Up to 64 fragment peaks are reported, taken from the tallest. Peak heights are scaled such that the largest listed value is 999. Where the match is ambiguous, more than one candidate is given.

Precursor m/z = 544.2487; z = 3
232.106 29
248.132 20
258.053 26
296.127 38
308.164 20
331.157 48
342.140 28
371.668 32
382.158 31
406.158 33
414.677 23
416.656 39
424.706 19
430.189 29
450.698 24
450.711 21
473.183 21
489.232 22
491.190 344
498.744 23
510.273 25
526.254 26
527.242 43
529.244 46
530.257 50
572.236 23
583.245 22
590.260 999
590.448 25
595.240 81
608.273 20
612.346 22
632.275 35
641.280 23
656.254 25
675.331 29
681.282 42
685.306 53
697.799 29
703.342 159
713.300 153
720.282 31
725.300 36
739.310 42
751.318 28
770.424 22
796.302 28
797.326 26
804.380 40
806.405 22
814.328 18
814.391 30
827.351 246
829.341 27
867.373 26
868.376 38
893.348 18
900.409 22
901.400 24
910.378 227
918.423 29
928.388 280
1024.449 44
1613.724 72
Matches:
1. FNAHGDANTIVC[+57.0215]N[-17.0265]SK (0.75)
What each peak is: 331.157: y3; 491.190: y4; 590.260: y5; 703.342: y6; 804.380: y7; 918.423: y8; 685.306: y13²⁺; 527.242: b5; 713.300: b7; 827.351: b8; 928.388: b9; 473.183: y4-H2O; 900.409: y8-H2O; 901.400: y8-NH3; 450.711: y8-H2O²⁺; 641.280: y12-NH3²⁺; 910.378: b9-H2O; 1024.449: b10-NH3; 258.053: C[+57.0215]N[-17.0265] internal

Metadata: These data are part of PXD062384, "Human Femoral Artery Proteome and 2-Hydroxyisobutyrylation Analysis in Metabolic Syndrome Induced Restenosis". This one is from Homo sapiens. Protein digestion was performed with trypsin. MS/MS acquired on timsTOF Pro. Peaks come from MaxQuant's processed lists, in which most multiply charged fragments are given as 1+.